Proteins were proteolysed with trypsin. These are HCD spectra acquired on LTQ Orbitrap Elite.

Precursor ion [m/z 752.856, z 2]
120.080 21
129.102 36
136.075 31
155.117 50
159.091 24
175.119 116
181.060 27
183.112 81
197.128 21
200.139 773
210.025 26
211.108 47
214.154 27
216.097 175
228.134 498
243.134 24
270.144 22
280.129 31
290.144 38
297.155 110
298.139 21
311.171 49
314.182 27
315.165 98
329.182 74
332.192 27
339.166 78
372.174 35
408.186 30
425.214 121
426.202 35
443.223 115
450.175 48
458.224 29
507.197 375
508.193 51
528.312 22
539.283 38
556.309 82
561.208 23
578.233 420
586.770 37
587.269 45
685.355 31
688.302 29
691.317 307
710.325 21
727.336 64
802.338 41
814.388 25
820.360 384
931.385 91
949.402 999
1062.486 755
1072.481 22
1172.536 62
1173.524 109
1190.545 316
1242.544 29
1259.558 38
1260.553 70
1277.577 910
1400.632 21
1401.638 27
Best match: NLSQIEELAGC(+57.02)DR
Match confidence: high, 99%
PTMs: carbamidomethylation on C11
Chemical formula: C60H101N19O24S
Theoretical neutral mass: 1503.6988 Da
Matched intensity: 89%
Cleavages seen: 11 of 12
Neutral mass: 1503.697 Da
Marked peaks:
120.080 21 ?
129.102 36 ?
136.075 31 ?
155.117 50 ?
159.091 24 ?
175.119 116 y1
181.060 27 ?
183.112 81 ?
197.128 21 ?
200.139 773 a2
210.025 26 ?
211.108 47 b2-NH3
214.154 27 ?
216.097 175 SQ internal
228.134 498 b2
243.134 24 IE internal
270.144 22 ?
280.129 31 ?
290.144 38 y2
297.155 110 b3-H2O
298.139 21 b3-NH3
311.171 49 LSQ-H2O internal
314.182 27 ?
315.165 98 b3
329.182 74 LSQ internal
332.192 27 ?
339.166 78 ?
372.174 35 IEE internal
408.186 30 ?
425.214 121 b4-H2O
426.202 35 ?
443.223 115 b4
450.175 48 y3
458.224 29 SQIE internal
507.197 375 y4
508.193 51 ?
528.312 22 a5
539.283 38 b5-NH3
556.309 82 b5
561.208 23 y5-NH3
578.233 420 y5
586.770 37 y10-H2O++
587.269 45 y10-H2O++ iso1
685.355 31 b6
688.302 29 ?
691.317 307 y6
710.325 21 ?
727.336 64 ?
802.338 41 ?
814.388 25 b7
820.360 384 y7
931.385 91 y8-H2O
949.402 999 y8
1062.486 755 y9
1072.481 22 ?
1172.536 62 y10-H2O
1173.524 109 y10-NH3
1190.545 316 y10
1242.544 29 ?
1259.558 38 y11-H2O
1260.553 70 y11-NH3
1277.577 910 y11
1400.632 21 ?
1401.638 27 ?